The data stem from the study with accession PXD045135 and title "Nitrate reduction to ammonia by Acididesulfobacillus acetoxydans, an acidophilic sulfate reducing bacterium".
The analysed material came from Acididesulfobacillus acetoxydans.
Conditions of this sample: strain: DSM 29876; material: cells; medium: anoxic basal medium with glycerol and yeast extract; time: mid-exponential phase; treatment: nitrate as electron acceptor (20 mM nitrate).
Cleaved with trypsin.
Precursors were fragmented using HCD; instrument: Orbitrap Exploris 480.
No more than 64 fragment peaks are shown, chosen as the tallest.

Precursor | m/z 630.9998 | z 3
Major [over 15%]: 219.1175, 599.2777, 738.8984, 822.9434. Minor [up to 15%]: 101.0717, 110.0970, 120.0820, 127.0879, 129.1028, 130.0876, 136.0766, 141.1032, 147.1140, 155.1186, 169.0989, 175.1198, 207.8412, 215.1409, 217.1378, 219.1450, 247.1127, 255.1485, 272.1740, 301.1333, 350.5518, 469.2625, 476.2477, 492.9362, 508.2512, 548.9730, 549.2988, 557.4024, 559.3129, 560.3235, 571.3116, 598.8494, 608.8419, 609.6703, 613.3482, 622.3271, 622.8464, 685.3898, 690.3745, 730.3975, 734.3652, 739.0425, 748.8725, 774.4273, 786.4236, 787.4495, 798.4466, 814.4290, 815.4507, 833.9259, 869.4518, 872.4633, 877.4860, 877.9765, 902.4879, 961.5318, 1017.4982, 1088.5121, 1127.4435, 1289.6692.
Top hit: M[+15.9949]VPAPYSEAKEDLIRR
Confidence: fairly high, 90%
Precursor error: +5.6 ppm | Intensity explained: 56% | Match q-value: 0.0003 | From protein: Metal-sensitive transcriptional repressor (DEACI_2380, A0A8S0VX91) | Taxon: Acididesulfobacillus acetoxydans | Order not fixed by the main ion series: M1-V2, S7-R15
Assigned peaks: 136.0766 = Imm-Y, 141.1032 = internal PA-CO, 169.0989 = internal PA, 175.1198 = y1, 219.1175 = a2, 247.1127 = b2, 608.8419 = y10++, 609.6703 = parent-CH4SO+++, 690.3745 = y11++, 730.3975 = y12-NH3++, 738.8984 = y12++, 774.4273 = y13++, 814.4290 = y14-NH3++, 822.9434 = y14++